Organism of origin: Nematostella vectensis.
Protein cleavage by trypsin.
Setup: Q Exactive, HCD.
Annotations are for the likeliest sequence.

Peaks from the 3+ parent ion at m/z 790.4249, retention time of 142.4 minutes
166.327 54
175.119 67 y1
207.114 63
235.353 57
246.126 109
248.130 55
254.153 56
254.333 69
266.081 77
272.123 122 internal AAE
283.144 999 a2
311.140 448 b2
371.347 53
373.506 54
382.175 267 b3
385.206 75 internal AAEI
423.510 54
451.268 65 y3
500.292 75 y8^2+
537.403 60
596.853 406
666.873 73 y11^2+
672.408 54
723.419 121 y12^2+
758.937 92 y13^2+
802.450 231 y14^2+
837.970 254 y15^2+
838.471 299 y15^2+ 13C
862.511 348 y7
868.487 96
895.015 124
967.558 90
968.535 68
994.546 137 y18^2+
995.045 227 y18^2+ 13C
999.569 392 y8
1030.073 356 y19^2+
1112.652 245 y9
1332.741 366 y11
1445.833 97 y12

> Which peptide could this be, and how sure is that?
FYAAEIASAIGYLHGLQIIYR
Reliability: secure

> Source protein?
Uncharacterized protein (NEMVEDRAFT_v1g115630, A7SEW2), residues 177 to 197.

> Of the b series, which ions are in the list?
b2 and b3.

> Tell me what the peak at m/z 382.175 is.
The m/z 382.175 peak is b3, meaning the first 3 residues (FYA), charge 1+.